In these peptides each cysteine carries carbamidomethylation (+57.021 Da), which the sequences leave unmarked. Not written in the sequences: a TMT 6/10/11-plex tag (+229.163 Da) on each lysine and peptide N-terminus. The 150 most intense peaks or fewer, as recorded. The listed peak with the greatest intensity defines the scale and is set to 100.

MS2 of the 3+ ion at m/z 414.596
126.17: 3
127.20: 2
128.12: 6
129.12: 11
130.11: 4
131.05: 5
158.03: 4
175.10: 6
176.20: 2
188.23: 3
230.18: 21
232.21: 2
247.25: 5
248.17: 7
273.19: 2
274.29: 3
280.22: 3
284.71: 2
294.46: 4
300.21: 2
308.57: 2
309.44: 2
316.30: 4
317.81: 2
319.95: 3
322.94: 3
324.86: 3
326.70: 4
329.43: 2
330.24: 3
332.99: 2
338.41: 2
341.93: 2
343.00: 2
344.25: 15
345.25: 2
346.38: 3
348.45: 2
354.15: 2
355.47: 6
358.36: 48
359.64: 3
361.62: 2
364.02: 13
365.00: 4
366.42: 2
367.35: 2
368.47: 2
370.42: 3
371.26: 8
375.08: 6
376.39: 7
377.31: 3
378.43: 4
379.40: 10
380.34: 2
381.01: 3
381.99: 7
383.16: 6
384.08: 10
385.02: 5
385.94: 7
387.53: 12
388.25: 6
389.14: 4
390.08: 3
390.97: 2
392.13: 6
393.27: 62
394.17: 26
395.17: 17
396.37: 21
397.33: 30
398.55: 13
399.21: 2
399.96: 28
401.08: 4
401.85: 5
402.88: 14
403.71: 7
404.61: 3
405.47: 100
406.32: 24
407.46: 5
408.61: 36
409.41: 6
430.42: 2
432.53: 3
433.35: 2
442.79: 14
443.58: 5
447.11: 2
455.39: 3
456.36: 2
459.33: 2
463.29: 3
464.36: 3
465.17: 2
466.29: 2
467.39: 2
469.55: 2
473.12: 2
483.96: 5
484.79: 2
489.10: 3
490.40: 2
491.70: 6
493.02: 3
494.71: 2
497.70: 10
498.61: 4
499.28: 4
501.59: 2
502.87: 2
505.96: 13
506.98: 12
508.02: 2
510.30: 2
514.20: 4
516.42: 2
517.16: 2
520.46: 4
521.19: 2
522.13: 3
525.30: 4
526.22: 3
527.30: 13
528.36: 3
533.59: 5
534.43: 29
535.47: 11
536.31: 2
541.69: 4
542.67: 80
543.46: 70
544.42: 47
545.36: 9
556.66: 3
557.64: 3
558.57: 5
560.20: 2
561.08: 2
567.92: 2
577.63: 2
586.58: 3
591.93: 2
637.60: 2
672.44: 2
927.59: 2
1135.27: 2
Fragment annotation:
175.10 y1
527.30 y5
442.79 y6²⁺
505.96 b5²⁺
534.43 b6²⁺
330.24 a1
358.36 b1 or b2²⁺
408.61 precursor-H2O³⁺
528.36 y5+i
Top hit: QKPPTGR
Reliability: 95%
Could also be: none close
Modified residues: only the fixed ones; Theoretical neutral mass: 1240.7658 Da; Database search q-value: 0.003; Source protein: Rho GTPase-activating protein 23 (ARHGAP23, Q9P227); Residues: 493-499; Organism: Homo sapiens; Residues whose order the peaks leave open: P3-T5

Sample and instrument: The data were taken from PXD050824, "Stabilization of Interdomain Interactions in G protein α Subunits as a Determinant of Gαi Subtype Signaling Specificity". Sample organism: Homo sapiens. Proteins were digested with trypsin. Instrument and fragmentation method: Orbitrap Fusion, CID. Fragment m/z values are accurate only to about 0.5.